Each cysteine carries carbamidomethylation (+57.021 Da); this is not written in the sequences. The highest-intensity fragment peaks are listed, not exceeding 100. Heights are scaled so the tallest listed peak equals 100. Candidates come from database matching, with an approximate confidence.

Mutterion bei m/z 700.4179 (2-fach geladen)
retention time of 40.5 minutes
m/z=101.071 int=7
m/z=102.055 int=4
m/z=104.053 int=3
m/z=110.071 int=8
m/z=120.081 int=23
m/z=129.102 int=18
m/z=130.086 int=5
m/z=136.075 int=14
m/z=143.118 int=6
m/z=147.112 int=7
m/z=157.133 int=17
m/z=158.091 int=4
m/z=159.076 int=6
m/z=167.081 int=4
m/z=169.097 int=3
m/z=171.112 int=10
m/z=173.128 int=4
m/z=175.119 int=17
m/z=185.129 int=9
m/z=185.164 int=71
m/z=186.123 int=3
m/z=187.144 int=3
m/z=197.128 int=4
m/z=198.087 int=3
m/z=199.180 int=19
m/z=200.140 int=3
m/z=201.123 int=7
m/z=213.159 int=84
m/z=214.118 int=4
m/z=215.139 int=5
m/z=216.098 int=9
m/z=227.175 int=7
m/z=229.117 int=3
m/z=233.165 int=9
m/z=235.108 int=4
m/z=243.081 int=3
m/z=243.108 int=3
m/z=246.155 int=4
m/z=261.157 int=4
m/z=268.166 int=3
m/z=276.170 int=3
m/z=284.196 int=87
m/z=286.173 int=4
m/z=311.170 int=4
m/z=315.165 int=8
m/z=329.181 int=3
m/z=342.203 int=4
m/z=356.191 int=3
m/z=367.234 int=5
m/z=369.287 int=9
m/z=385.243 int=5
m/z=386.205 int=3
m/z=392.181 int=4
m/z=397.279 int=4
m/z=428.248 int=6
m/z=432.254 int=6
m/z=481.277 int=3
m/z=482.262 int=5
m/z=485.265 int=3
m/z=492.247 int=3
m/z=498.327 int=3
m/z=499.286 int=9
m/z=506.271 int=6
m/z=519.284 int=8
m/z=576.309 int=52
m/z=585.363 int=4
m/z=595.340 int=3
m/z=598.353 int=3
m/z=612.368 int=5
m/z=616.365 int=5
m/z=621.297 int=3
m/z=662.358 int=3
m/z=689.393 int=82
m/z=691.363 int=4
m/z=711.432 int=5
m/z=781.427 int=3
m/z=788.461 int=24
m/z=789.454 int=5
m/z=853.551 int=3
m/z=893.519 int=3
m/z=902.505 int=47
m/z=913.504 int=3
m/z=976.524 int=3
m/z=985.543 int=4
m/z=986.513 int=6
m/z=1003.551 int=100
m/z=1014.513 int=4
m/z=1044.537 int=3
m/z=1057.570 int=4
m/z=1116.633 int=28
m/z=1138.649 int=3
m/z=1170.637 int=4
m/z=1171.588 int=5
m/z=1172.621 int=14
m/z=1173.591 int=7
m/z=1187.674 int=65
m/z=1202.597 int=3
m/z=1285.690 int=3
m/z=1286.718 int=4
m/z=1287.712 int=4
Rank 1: IVAITNVIGSSVAR (confidence 0.99)
Precursor mass error: +1.3 ppm; Share of listed intensity explained: 73%; Cleavages seen: 11 of 13; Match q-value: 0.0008; From protein: Glutamine--fructose-6-phosphate aminotransferase [isomerizing] (glmS, E6MEZ2); Position in protein: 368-381; Species: Pseudoramibacter alactolyticus
Ions assigned: internal VA-CO (143.118); internal AI-CO (157.133); y1-NH3 (158.091); internal VA (171.112); y1 (175.119); internal AI (185.129); a2 (185.164); internal NV-CO (186.123); internal IT-CO (187.144); internal IT-H2O (197.128); internal TN-H2O (198.087); b2 (213.159); internal NV (214.118); internal IT (215.139); internal TN (216.098); y2 (246.155); internal AIT-H2O (268.166); b3 (284.196); internal AIT (286.173); internal ITN-H2O (311.170); internal TNV (315.165); internal ITN (329.181); a4 (369.287); internal VAIT (385.243); b4 (397.279); internal ITNV (428.248); y4 (432.254); b5 (498.327); y5 (519.284); y6 (576.309); b6-NH3 (595.340); b6 (612.368); y7 (689.393); b7 (711.432); y8 (788.461); y9 (902.505); y10-H2O (985.543); y10-NH3 (986.513); y10 (1003.551); y11 (1116.633); y12-NH3 (1170.637); y12 (1187.674)

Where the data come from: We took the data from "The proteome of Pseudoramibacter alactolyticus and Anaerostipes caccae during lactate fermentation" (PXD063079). The study's record names Anaerostipes caccae and Pseudoramibacter alactolyticus. Sample details: material: cells; time: mid-exponential phase. Digested with trypsin. Acquired on Q Exactive with HCD.